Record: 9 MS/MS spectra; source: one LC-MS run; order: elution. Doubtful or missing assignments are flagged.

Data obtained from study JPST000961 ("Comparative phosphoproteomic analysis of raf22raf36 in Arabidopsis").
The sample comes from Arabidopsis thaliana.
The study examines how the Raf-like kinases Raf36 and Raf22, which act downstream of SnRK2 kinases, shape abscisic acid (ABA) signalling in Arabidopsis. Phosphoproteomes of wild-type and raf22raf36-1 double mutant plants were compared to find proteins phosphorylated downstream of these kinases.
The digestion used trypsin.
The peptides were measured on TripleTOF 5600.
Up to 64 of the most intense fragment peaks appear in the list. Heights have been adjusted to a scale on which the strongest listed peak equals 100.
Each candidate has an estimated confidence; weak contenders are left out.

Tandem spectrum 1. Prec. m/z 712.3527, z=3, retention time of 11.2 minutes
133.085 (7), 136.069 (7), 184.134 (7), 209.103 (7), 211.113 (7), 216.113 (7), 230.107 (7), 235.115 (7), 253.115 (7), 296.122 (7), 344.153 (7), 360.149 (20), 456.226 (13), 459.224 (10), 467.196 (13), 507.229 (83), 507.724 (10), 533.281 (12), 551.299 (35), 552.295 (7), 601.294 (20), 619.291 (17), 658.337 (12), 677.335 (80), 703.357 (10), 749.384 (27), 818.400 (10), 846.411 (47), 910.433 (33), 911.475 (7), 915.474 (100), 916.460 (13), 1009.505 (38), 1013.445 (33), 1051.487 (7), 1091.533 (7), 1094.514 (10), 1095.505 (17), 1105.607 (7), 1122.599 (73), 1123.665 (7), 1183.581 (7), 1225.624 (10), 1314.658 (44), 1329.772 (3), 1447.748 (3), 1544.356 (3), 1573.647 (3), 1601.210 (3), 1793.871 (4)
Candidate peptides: {"HATIQPFDVLPS(+79.97)PTFSAAR": "65%", "HATIQPFDVLPSPTFS(+79.97)AAR": "25%"}
These differ only in where the modification sits.
Annotated peaks (first sequence): 749.38 [y7], 1013.45 [y9], 507.23 [y9^2], 209.10 [b2], 551.30 [b5], 910.43 [b8], 1009.51 [b9], 1122.60 [b10], 818.40 [y8-H3PO4], 915.47 [y9-H3PO4], 533.28 [b5-H2O], 459.22 [PFDV internal]

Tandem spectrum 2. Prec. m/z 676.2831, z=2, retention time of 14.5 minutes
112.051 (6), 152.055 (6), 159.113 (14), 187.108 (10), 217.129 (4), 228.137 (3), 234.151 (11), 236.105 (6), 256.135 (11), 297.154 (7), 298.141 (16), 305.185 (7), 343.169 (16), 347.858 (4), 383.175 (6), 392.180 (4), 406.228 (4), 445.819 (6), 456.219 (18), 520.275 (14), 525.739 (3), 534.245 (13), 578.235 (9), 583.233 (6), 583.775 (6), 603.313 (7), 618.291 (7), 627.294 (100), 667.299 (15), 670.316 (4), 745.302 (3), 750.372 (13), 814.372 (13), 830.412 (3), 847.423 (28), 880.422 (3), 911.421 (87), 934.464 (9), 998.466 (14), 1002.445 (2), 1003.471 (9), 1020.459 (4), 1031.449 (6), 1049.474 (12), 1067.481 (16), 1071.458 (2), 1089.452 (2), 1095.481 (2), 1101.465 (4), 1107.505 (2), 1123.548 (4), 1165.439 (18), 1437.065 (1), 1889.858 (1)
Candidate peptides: {"SVS(+79.97)SPFM(+15.99)NTASK": "90%", "SVSS(+79.97)PFM(+15.99)NTASK": "5%"}
These differ only in where the modification sits.
Error: -0.8 ppm
Annotated peaks (first sequence): 305.19 [y3], 406.23 [y4], 520.28 [y5], 667.30 [y6], 814.37 [y7], 911.42 [y8], 456.22 [y8^2], 998.47 [y9], 1165.44 [y10], 583.23 [y10^2], 187.11 [b2], 603.31 [y6-CH4SO], 934.46 [y9-CH4SO], 1067.48 [y10-H3PO4], 1101.47 [y10-CH4SO], 534.25 [y10-H3PO4^2], 583.78 [y11-H3PO4^2], 1020.46 [b10-H3PO4], 159.11 [a2], 627.29 [precursor-H3PO4^2]

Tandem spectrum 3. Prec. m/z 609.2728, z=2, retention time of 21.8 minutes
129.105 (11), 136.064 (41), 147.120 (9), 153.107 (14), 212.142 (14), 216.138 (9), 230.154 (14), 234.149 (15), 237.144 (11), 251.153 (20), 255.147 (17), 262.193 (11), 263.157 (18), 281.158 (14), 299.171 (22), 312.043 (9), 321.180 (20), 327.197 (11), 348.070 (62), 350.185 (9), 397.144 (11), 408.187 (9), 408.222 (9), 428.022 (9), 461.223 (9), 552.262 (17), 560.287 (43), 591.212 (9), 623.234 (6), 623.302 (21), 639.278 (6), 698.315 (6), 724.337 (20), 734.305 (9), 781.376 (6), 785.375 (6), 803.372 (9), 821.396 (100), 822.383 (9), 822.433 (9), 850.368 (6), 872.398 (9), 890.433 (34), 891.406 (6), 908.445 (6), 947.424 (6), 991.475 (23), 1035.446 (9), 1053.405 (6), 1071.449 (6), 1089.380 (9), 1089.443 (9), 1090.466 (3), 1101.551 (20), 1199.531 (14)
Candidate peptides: {"KTS(+79.97)PTAGSSSSK": "90%", "KT(+79.97)SPTAGSSSSK": "5%"}
These differ only in where the modification sits.
Error: -2.1 ppm
Annotated peaks (first sequence): 234.15 [y2], 321.18 [y3], 552.26 [y6], 623.30 [y7], 724.34 [y8], 821.40 [y9], 1089.44 [y11], 230.15 [b2], 397.14 [b3], 1071.45 [b11], 216.14 [y2-H2O], 890.43 [y10-H3PO4], 991.48 [y11-H3PO4], 212.14 [b2-H2O], 299.17 [b3-H3PO4], 1053.41 [b11-H2O], 560.29 [precursor-H3PO4^2]

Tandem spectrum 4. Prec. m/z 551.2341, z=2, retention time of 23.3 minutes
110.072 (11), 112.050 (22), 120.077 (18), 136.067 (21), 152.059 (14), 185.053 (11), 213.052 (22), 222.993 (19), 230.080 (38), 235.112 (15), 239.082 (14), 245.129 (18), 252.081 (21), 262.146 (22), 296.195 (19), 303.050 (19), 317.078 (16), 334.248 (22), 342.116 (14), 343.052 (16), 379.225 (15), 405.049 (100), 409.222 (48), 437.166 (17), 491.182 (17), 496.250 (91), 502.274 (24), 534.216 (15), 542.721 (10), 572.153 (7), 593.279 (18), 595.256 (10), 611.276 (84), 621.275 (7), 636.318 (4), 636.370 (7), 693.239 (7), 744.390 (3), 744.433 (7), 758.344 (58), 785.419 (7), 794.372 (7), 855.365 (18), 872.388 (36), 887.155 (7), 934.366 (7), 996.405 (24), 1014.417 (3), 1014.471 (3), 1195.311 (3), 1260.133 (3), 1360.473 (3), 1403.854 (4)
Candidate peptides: {"DNNFDSFSR": "99%"}
Error: +1.2 ppm
Annotated peaks: 262.15 [y2], 409.22 [y3], 496.25 [y4], 611.28 [y5], 758.34 [y6], 872.39 [y7], 230.08 [b2], 491.18 [b4], 693.24 [b6], 245.13 [y2-NH3], 593.28 [y5-H2O], 855.37 [y7-NH3], 213.05 [b2-NH3], 542.72 [precursor-NH3^2], 437.17 [DSFS internal]

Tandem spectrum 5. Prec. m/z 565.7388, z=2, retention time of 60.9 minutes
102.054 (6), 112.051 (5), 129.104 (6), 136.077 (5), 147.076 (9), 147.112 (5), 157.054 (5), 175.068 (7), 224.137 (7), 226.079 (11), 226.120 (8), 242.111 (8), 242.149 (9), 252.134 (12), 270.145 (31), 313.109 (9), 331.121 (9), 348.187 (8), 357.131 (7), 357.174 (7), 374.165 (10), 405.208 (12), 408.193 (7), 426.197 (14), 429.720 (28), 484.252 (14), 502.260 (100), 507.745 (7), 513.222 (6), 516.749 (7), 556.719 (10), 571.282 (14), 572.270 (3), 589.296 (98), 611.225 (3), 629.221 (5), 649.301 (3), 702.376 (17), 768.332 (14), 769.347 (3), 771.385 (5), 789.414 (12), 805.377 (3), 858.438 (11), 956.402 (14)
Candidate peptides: {"SSS(+79.97)SLSPGSNK": "70%", "SSSS(+79.97)LSPGSNK": "30%"}
These differ only in where the modification sits.
Annotated peaks (first sequence): 147.11 [y1], 348.19 [y3], 405.21 [y4], 502.26 [y5], 589.30 [y6], 702.38 [y7], 789.41 [y8], 956.40 [y9], 175.07 [b2], 629.22 [b6], 484.25 [y5-H2O], 571.28 [y6-H2O], 572.27 [y6-NH3], 771.39 [y8-H2O], 858.44 [y9-H3PO4], 429.72 [y9-H3PO4^2], 513.22 [y10-H2O^2], 331.12 [b4-H3PO4], 147.08 [a2], 516.75 [precursor-H3PO4^2], 242.11 [SPG internal]

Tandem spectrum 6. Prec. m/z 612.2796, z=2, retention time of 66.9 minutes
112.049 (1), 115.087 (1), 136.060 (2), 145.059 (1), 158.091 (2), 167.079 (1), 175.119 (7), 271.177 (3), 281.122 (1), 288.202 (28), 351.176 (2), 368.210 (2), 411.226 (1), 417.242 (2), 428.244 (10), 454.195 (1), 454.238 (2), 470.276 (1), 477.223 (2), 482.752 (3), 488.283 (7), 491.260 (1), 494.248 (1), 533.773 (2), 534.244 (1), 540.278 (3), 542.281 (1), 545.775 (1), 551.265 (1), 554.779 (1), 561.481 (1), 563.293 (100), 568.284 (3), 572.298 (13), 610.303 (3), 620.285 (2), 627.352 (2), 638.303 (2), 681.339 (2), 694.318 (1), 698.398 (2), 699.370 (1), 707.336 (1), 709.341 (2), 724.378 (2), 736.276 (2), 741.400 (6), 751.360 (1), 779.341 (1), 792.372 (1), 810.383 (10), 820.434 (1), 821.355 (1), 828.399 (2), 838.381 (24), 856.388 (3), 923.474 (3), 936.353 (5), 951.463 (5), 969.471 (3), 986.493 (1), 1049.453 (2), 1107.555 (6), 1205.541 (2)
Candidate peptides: {"SGGS(+79.97)PNRAELR": "99%"}
Error: -0.7 ppm
Annotated peaks: 175.12 [y1], 288.20 [y2], 417.24 [y3], 488.28 [y4], 428.24 [y7^2], 145.06 [b2], 736.28 [b7], 936.35 [b9], 1049.45 [b10], 158.09 [y1-NH3], 271.18 [y2-NH3], 470.28 [y4-H2O], 627.35 [y5-NH3], 741.40 [y6-NH3], 491.26 [y9-H3PO4^2], 638.30 [b7-H3PO4], 709.34 [b8-H3PO4], 838.38 [b9-H3PO4], 951.46 [b10-H3PO4], 563.29 [precursor-H3PO4^2], 568.28 [PNRAE internal]

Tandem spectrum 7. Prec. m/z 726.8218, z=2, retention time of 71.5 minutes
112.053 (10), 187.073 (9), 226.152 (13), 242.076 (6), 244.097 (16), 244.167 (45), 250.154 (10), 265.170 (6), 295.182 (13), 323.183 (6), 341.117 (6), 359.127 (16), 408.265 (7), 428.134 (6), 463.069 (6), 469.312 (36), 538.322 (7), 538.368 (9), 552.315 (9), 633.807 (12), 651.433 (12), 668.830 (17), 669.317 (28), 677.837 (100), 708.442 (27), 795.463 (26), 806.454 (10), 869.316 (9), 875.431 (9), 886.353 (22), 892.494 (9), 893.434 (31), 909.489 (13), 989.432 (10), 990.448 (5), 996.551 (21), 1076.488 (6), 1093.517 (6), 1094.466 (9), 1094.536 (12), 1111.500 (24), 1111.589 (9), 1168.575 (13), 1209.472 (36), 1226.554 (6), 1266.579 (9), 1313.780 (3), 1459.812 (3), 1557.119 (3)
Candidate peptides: {"DAGDSNSGLS(+79.97)PKPK": "98%"}
Error: -0.2 ppm
Annotated peaks: 244.17 [y2], 469.31 [y4], 893.43 [y8], 1094.54 [y10], 1266.58 [y12], 633.81 [y12^2], 669.32 [y13^2], 187.07 [b2], 244.10 [b3], 359.13 [b4], 1209.47 [b12], 651.43 [y6-H3PO4], 708.44 [y7-H3PO4], 795.46 [y8-H3PO4], 875.43 [y8-H2O], 990.45 [y9-NH3], 996.55 [y10-H3PO4], 1111.59 [y11-H3PO4], 1168.58 [y12-H3PO4], 341.12 [b4-H2O], 428.13 [b5-H2O], 886.35 [b10-H3PO4], 1111.50 [b12-H3PO4], 677.84 [precursor-H3PO4^2]

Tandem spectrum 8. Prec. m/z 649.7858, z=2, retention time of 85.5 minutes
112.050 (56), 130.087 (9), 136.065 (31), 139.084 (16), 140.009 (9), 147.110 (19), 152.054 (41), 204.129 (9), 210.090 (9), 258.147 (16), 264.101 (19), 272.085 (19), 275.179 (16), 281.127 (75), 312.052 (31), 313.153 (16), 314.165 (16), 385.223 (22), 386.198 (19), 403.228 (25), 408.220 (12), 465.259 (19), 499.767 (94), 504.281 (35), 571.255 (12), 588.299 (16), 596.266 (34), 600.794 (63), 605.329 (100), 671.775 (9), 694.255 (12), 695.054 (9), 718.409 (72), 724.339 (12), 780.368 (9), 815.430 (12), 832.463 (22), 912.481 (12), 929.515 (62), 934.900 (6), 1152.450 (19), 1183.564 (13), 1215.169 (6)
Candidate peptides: {"SDS(+79.97)PNLTTQQK": "95%"}
Error: +1.5 ppm
Annotated peaks: 147.11 [y1], 403.23 [y3], 504.28 [y4], 605.33 [y5], 718.41 [y6], 832.46 [y7], 929.52 [y8], 465.26 [y8^2], 694.26 [b6], 1152.45 [b10], 130.09 [y1-NH3], 258.15 [y2-NH3], 385.22 [y3-H2O], 386.20 [y3-NH3], 588.30 [y5-NH3], 815.43 [y7-NH3], 408.22 [y7-NH3^2], 912.48 [y8-NH3], 499.77 [y9-H3PO4^2], 272.09 [b3-H3PO4], 596.27 [b6-H3PO4], 600.79 [precursor-H3PO4^2]

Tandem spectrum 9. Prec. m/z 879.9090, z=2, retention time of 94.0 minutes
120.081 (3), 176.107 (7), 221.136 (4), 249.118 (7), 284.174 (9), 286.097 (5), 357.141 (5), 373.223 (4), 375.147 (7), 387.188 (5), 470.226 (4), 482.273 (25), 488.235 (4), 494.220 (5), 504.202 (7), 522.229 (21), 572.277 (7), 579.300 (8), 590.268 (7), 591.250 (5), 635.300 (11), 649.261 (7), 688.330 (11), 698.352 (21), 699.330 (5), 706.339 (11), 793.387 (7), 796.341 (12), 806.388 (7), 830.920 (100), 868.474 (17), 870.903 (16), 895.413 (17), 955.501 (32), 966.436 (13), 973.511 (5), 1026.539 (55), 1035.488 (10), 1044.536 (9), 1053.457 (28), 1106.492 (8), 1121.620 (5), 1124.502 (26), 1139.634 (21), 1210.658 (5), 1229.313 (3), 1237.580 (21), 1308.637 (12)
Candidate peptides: {"FTDSALASAVFS(+79.97)PTHK": "98%"}
Error: +0.5 ppm
Annotated peaks: 284.17 [y2], 482.27 [y4], 649.26 [y5], 796.34 [y6], 895.41 [y7], 966.44 [y8], 1053.46 [y9], 1124.50 [y10], 1237.58 [y11], 1308.64 [y12], 806.39 [y15^2], 522.23 [b5], 635.30 [b6], 706.34 [b7], 793.39 [b8], 698.35 [y6-H3PO4], 868.47 [y8-H3PO4], 955.50 [y9-H3PO4], 1026.54 [y10-H3PO4], 1106.49 [y10-H2O], 1139.63 [y11-H3PO4], 1210.66 [y12-H3PO4], 504.20 [b5-H2O], 688.33 [b7-H2O], 830.92 [precursor-H3PO4^2], 870.90 [precursor-H2O^2], 387.19 [DSAL internal], 120.08 [imm. F]